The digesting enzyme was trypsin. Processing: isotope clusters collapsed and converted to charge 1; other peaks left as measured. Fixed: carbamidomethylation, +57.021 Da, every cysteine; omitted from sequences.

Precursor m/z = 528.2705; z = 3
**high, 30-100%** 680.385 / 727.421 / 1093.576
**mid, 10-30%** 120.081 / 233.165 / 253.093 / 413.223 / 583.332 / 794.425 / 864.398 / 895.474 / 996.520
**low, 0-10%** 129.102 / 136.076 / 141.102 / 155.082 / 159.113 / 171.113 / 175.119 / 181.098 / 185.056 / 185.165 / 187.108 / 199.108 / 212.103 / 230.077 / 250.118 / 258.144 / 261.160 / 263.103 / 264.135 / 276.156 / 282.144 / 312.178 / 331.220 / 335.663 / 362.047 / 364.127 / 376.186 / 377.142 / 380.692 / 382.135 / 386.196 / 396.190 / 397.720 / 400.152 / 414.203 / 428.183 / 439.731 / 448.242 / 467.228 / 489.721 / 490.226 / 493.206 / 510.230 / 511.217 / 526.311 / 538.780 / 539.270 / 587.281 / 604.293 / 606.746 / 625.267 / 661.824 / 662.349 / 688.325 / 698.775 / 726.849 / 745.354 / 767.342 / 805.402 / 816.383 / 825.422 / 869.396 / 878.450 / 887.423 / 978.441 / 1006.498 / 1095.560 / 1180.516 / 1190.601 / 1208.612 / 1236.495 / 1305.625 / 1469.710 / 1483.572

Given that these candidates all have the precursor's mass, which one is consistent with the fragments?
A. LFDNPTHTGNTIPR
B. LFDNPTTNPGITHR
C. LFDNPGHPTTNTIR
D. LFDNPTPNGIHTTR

Option B. Matched b and y ions: 12 for A, 19 for B, 9 for C and 12 for D.

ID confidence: 99%
Explained peaks: immonium F 120.08; int. PG 155.08; int. GI 171.11; y(1) 175.12; int. PT-H2O 181.10; int. PT 199.11; int. NP 212.10; int. DN 230.08; a(2) 233.17; b(2) 261.16; int. FD 263.10; y(2) 312.18; b(3) 376.19; int. FDN 377.14; y(7) 2+ 397.72; y(3) 413.22; y(8)-NH3 2+ 439.73; y(8) 2+ 448.24; b(4) 490.23; y(4) 526.31; y(10)-NH3 2+ 538.78; y(5) 583.33; b(5) 587.28; y(12) 2+ 661.82; y(6) 680.39; b(6) 688.33; y(13)-NH3 2+ 726.85; y(7) 794.43; y(8)-NH3 878.45; y(8) 895.47; y(9) 996.52; y(10) 1093.58; y(11)-NH3 1190.60; y(12)-NH3 1305.63; y(13) 1469.71